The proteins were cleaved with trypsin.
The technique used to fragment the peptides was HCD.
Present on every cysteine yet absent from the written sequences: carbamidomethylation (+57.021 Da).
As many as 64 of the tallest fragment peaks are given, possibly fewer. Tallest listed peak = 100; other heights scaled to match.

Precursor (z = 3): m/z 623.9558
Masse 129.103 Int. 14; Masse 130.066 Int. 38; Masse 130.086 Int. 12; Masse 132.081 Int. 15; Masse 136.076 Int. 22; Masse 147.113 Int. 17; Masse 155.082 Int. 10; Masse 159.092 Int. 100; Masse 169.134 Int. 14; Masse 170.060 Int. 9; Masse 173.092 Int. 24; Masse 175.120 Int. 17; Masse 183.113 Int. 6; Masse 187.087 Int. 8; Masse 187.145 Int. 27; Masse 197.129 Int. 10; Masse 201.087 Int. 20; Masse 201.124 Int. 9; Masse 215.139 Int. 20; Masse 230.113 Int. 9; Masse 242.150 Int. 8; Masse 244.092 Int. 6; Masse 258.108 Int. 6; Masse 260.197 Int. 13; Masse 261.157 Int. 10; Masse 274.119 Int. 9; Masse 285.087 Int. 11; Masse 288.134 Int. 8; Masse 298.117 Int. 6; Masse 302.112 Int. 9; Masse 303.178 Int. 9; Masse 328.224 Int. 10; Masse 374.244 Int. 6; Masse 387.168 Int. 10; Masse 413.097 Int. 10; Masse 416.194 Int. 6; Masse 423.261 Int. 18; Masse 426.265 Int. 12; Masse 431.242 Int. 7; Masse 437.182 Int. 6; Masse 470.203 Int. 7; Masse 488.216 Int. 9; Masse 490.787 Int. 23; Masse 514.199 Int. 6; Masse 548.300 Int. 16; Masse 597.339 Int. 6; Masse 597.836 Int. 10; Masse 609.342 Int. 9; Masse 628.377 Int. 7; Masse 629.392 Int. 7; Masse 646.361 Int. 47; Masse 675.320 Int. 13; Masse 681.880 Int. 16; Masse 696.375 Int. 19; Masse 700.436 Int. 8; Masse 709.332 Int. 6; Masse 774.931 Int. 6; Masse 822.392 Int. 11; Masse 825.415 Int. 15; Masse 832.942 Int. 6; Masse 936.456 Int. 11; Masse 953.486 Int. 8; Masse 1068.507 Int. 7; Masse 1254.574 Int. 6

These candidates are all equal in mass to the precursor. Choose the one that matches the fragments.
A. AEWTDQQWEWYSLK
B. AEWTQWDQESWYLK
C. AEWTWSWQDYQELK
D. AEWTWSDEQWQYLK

AEWTQWDQESWYLK, candidate B. Count of matched b and y ions: 7 for A, 12 for B, 5 for C and 6 for D.

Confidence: 0.99
Peak assignments:
| m/z | ion |
|---|---|
| 129.103 | y1-H2O+ |
| 130.086 | y1-NH3+ |
| 136.076 | Y immonium |
| 147.113 | y1+ |
| 159.092 | W immonium |
| 173.092 | a2+ |
| 201.087 | b2+ |
| 260.197 | y2+ |
| 387.168 | b3+ |
| 416.194 | int. WTQ |
| 423.261 | y3+ |
| 437.182 | int. SWY |
| 470.203 | b4-H2O+ |
| 488.216 | b4+ |
| 609.342 | y4+ |
| 696.375 | y5+ |
| 825.415 | y6+ |
| 936.456 | y7-NH3+ |
| 953.486 | y7+ |
| 1068.507 | y8+ |
| 1254.574 | y9+ |